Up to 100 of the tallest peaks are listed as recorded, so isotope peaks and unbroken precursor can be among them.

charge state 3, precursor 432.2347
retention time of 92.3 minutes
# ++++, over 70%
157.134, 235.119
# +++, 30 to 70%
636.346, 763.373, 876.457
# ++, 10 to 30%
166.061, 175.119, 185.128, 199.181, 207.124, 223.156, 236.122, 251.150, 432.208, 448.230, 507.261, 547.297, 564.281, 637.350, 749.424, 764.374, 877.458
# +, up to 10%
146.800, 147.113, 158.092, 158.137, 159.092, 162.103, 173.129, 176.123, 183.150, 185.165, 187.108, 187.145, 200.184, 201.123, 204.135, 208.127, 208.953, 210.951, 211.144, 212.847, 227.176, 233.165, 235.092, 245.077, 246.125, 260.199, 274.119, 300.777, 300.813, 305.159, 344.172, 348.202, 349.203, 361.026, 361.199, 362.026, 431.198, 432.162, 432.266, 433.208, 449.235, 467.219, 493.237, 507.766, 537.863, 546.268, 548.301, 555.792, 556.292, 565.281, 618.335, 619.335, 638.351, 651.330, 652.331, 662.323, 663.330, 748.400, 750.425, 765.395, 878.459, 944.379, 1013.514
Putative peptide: ALPHITDVSWR (confidence 99%)
Calculated mass: 1293.6830 Da; Bond coverage: 9 of 10; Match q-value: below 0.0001; Protein match: COMM domain-containing protein 3 (Commd3, Q6P9U3); Measured neutral mass: 1293.682 Da
Labelled peaks:
* 157.134 = a2
* 158.092 = y1-17
* 158.137 = a2 13C
* 159.092 = immonium W
* 175.119 = y1
* 176.123 = y1 13C
* 183.150 = int(LP-28)
* 185.128 = b2
* 187.108 = int(VS)
* 207.124 = int(PH-28)
* 208.127 = int(PH-28) 13C
* 211.144 = int(LP)
* 223.156 = int(HI-28)
* 235.119 = int(PH)
* 236.122 = int(PH) 13C
* 246.125 = int(SW-28)
* 251.150 = int(HI)
* 274.119 = int(SW)
* 344.172 = y2-17
* 348.202 = int(LPH)
* 349.203 = int(LPH) 13C
* 361.199 = y2
* 448.230 = y3
* 449.235 = y3 13C
* 507.261 = y8^2+
* 507.766 = y8^2+ 13C
* 547.297 = y4
* 548.301 = y4 13C
* 555.792 = y9^2+
* 556.292 = y9^2+ 13C
* 564.281 = int(PHITD)
* 565.281 = int(PHITD) 13C
* 662.323 = y5
* 663.330 = y5 13C
* 748.400 = b7
* 763.373 = y6
* 764.374 = y6 13C
* 876.457 = y7
* 877.458 = y7 13C
* 878.459 = y7 13C2
* 1013.514 = y8

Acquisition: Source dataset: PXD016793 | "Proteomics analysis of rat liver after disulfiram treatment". The material is from Rattus norvegicus. Sample details: strain: Sprague-Dawley; material: liver; treatment: disulfiram; dose: 100 mg/kg body weight; medium: standard diet; time: 12 weeks. Peptides were produced with trypsin as the protease. Instrument: Q Exactive (fragmentation by HCD).